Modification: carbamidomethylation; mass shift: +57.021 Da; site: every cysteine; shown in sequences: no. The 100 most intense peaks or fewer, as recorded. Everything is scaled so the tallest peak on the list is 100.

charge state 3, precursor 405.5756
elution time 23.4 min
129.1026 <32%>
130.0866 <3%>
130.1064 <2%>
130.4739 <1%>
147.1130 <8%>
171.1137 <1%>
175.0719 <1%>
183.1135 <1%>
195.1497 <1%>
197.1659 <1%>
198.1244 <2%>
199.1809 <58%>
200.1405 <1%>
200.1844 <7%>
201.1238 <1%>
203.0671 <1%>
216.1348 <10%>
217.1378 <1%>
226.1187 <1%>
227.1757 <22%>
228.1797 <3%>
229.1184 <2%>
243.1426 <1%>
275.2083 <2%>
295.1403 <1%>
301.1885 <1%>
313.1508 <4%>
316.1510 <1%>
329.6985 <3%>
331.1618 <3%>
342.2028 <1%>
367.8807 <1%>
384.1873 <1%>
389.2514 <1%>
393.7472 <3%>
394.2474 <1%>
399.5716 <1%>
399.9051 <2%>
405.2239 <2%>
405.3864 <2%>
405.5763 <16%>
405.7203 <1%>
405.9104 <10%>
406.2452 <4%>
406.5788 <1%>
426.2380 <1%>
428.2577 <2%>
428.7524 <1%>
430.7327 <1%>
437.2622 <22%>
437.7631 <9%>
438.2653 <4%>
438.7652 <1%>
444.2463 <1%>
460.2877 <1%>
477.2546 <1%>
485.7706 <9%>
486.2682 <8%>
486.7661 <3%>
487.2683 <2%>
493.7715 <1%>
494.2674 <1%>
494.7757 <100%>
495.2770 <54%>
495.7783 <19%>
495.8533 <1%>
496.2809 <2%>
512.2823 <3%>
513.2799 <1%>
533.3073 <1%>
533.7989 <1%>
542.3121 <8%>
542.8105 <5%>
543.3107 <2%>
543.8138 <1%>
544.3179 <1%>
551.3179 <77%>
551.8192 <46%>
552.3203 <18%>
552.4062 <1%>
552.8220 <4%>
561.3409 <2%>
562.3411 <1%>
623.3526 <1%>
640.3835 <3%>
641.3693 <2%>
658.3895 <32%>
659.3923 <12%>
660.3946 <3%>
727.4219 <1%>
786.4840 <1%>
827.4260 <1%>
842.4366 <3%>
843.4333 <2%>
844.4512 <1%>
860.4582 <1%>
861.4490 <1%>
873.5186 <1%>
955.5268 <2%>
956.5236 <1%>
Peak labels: 147.1130 y1+; 275.2083 y2+; 389.2514 y3+; 460.2877 y4+; 561.3409 y5+; 658.3895 y6+; 329.6985 y6++; 786.4840 y7+; 393.7472 y7++; 873.5186 y8+; 437.2622 y8++; 494.7757 y9++; 551.3179 y10++; 367.8807 y10+++; 227.1757 b2+; 342.2028 b3+; 129.1026 y1-H2O+; 130.0866 y1-NH3+; 640.3835 y6-H2O+; 641.3693 y6-NH3+; 428.2577 y8-H2O++; 428.7524 y8-NH3++; 485.7706 y9-H2O++; 542.3121 y10-H2O++; 199.1809 a2+; 399.5716 precursor-H2O+++; 405.5763 precursor+++; 175.0719 int(DS-CO); 198.1244 int(SK-H2O); 201.1238 int(LD-CO); 203.0671 int(DS); 216.1348 int(SK); 229.1184 int(LD); 313.1508 int(DSK-H2O); 316.1510 int(LDS); 331.1618 int(DSK); 384.1873 int(PTAN); 444.2463 int(LDSK); 512.2823 int(PTANK); 130.1064 y1-H2O+ isotope; 200.1844 a2+ isotope; 217.1378 int(SK) isotope; 228.1797 b2+ isotope; 394.2474 y7++ isotope; 399.9051 precursor-H2O+++ isotope; 405.9104 precursor+++ isotope; 406.2452 precursor+++ 2nd isotope; 406.5788 precursor+++ 3rd isotope; 437.7631 y8++ isotope; 438.2653 y8++ 2nd isotope; 438.7652 y8++ 3rd isotope; 486.2682 y9-H2O++ isotope; 486.7661 y9-H2O++ 2nd isotope; 487.2683 y9-H2O++ 3rd isotope; 495.2770 y9++ isotope; 495.7783 y9++ 2nd isotope; 496.2809 y9++ 3rd isotope; 542.8105 y10-H2O++ isotope; 543.3107 y10-H2O++ 2nd isotope; 543.8138 y10-H2O++ 3rd isotope; 551.8192 y10++ isotope; 552.3203 y10++ 2nd isotope; 552.8220 y10++ 3rd isotope; 562.3411 y5+ isotope; 659.3923 y6+ isotope; 660.3946 y6+ 2nd isotope
Assignment: ILDSKPTANKK (confidence 99%)
Theoretical neutral mass: 1213.7030 Da
Matched intensity: 96%
Bonds covered: 10 of 10
Source protein: Coronin-1C (CORO1C, Q9ULV4)
Position in protein: 409-419
Residues whose order the peaks leave open: none

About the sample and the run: The sample under study is from Homo sapiens. The fragments were produced by HCD.